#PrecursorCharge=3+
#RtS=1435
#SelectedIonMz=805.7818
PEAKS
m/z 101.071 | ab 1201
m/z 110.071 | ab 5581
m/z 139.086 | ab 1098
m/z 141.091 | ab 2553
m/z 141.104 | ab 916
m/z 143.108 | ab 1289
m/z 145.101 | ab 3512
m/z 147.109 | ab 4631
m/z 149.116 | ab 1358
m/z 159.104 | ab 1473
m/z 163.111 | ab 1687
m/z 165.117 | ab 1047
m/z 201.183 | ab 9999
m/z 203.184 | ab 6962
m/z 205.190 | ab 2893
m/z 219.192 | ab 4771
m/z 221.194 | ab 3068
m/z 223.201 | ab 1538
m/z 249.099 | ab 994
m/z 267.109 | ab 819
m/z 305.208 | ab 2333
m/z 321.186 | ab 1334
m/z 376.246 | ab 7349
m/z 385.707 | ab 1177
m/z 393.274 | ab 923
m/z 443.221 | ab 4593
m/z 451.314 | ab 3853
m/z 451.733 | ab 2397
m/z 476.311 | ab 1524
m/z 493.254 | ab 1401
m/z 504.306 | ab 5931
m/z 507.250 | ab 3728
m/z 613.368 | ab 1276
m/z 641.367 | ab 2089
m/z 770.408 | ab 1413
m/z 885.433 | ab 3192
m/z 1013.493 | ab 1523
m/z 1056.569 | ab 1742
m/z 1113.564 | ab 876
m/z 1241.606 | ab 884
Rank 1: [iTRAQ8plex]-AQHEDQVEQYK[iTRAQ8plex]K[iTRAQ8plex] (firm)
Calculated mass: 2414.3322 Da
Precursor mass error: -3.6 ppm
Bond coverage: 8 of 11
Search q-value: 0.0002
Measured neutral mass: 2414.324 Da
Residues whose order the peaks leave open: V7-E8, Q9-K11
Fragment ions:
* 101.071 = immonium Q
* 110.071 = immonium H
* 249.099 = internal-HE-H2O
* 267.109 = internal-HE
* 321.186 = b3²⁺
* 376.246 = b1
* 385.707 = b4²⁺
* 443.221 = b5²⁺
* 451.314 = y1
* 476.311 = a2
* 504.306 = b2
* 507.250 = b6²⁺
* 613.368 = a3
* 641.367 = b3
* 770.408 = b4
* 885.433 = b5
* 1013.493 = b6
* 1241.606 = b8

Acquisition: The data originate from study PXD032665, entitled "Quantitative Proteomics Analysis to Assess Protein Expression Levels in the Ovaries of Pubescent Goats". The sample was sourced from Capra hircus. Sample details: strain: Anhui white goat; material: ovary; itraq mix: prepubertal and pubertal ovaries. Peptides were produced with trypsin as the protease. MS instrument: Q Exactive HF.